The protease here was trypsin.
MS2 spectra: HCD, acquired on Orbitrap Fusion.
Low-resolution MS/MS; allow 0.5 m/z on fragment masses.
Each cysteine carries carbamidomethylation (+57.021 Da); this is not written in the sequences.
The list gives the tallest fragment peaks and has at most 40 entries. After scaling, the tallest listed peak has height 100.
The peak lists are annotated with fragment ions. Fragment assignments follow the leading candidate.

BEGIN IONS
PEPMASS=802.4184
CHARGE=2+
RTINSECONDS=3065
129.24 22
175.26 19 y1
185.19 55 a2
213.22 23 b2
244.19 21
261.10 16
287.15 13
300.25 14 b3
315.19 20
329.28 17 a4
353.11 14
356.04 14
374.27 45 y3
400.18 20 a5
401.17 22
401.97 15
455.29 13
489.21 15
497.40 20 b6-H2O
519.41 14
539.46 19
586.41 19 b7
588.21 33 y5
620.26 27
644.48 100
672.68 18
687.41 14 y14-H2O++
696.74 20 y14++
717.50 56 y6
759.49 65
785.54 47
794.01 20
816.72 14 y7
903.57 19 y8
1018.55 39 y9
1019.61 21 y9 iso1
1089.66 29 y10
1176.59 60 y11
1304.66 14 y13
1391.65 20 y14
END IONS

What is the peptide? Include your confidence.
{"VLSGASADSVETLAQR": "99%"}

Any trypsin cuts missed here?
Missed sites: 0.

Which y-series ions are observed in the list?
y1, y3, y5, y6, y7, y8, y9, y10, y11, y13 and y14.